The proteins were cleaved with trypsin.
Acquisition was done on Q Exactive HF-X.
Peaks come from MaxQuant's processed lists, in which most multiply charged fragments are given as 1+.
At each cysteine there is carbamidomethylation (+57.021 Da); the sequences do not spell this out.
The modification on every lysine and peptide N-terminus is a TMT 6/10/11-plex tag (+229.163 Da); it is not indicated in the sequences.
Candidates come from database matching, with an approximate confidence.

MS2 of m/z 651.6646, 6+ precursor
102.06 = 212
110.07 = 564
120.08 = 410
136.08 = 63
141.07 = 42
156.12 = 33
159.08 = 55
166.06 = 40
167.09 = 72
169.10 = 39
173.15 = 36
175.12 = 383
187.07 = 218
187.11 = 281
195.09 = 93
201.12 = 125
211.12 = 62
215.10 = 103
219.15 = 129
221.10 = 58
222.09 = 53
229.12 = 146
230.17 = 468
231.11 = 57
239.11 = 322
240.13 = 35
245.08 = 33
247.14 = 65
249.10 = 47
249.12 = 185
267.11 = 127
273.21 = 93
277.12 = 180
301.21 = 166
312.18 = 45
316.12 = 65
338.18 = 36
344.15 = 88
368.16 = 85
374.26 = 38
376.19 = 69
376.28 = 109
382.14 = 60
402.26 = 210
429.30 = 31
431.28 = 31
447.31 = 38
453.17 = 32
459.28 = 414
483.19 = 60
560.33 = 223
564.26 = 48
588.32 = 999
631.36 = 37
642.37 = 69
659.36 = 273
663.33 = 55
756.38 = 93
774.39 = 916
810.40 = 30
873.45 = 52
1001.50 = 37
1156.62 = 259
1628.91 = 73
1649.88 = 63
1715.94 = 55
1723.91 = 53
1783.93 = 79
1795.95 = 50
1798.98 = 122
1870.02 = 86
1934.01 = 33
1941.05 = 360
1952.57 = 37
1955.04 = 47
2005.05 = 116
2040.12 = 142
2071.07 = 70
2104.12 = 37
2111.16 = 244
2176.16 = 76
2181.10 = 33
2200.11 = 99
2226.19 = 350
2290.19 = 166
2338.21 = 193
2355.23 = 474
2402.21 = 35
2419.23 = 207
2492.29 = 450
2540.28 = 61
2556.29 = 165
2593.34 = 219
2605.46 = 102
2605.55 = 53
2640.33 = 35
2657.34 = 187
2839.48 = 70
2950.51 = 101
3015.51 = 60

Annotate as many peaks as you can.
175.12 [y1], 312.18 [y2], 1156.62 [y7], 1628.91 [y9], 1715.94 [y10], 1934.01 [y12], 2005.05 [y13], 2104.12 [y14], 2290.19 [y16], 2419.23 [y17], 2556.29 [y18], 2657.34 [y19], 301.21 [b1], 402.26 [b2], 459.28 [b3], 588.32 [b4], 659.36 [b5], 774.39 [b6], 873.45 [b7], 1798.98 [y11-CH4SO], 1870.02 [y12-CH4SO], 1941.05 [y13-CH4SO], 2040.12 [y14-CH4SO], 2111.16 [y15-CH4SO], 2226.19 [y16-CH4SO], 2355.23 [y17-CH4SO], 2402.21 [y17-NH3], 2492.29 [y18-CH4SO], 2593.34 [y19-CH4SO], 2640.33 [y19-NH3], 2839.48 [y21-CH4SO], 3015.51 [y22-NH3], 756.38 [b6-H2O], 273.21 [a1], 374.26 [a2], 431.28 [a3], 560.33 [a4], 631.36 [a5], 141.07 [int. TG-H2O], 159.08 [int. TG], 187.07 [int. GE], 187.11 [int. DV-CO], 201.12 [int. VT], 211.12 [int. TH-CO], 215.10 [int. DV], 219.15 [int. FV-CO], 221.10 [int. TH-H2O], 229.12 [int. VE], 239.11 [int. TH], 245.08 [int. ED], 247.14 [int. FV], 249.10 [int. HE-H2O], 249.12 [int. EF-CO], 267.11 [int. HE], 277.12 [int. EF], 316.12 [int. EAD], 338.18 [int. VTH], 344.15 [int. DVE], 368.16 [int. THE], 376.19 [int. VEF], 382.14 [int. HED], 453.17 [int. HEDA], 483.19 [int. THED], 102.06 [imm(E)], 110.07 [imm(H)], 120.08 [imm(F)], 230.17 [intact tag]

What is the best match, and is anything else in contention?
ATGEADVEFVTHEDAVAAM(ox)SKDKNNMQHR (99%)

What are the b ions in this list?
b1, b2, b3, b4, b5, b6 and b7.

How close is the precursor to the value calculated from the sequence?
The calculated m/z is 651.6648, so the error is -0.3 ppm.